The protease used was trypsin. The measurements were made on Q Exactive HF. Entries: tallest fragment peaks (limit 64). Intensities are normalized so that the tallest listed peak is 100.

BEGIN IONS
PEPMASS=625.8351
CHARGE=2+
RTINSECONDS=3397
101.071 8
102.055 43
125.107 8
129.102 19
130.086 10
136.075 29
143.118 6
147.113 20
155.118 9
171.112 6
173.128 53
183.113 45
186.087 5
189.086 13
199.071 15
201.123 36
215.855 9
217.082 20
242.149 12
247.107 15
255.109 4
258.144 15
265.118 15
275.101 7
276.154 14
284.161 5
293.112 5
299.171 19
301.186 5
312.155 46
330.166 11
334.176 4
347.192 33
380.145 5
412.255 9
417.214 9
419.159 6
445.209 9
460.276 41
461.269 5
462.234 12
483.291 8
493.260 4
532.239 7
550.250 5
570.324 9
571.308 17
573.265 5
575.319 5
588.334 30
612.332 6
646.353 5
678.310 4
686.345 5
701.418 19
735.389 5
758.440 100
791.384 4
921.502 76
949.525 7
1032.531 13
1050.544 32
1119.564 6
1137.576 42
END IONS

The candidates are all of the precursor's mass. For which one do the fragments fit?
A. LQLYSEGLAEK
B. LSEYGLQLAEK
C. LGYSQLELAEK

Option B.

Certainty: secure
Interpreted peaks: imm. Q 101.07; imm. E 102.06; y(1)-H2O 129.10; y(1)-NH3 130.09; imm. Y 136.08; internal GL-CO 143.12; y(1) 147.11; internal GL 171.11; a(2) 173.13; b(2)-H2O 183.11; internal SE-CO 189.09; internal SE-H2O 199.07; b(2) 201.12; internal SE 217.08; internal LQ 242.15; y(2)-H2O 258.14; internal EY-CO 265.12; internal EY-H2O 275.10; y(2) 276.15; internal EY 293.11; internal GLQ 299.17; b(3)-H2O 312.16; b(3) 330.17; internal YGL 334.18; y(3) 347.19; internal SEY 380.15; internal GLQL 412.26; y(4) 460.28; internal YGLQ 462.23; b(5)-H2O 532.24; b(5) 550.25; y(5)-H2O 570.32; y(5)-NH3 571.31; y(5) 588.33; y(6) 701.42; y(7) 758.44; b(7) 791.38; y(8) 921.50; y(9)-H2O 1032.53; y(9) 1050.54; y(10)-H2O 1119.56; y(10) 1137.58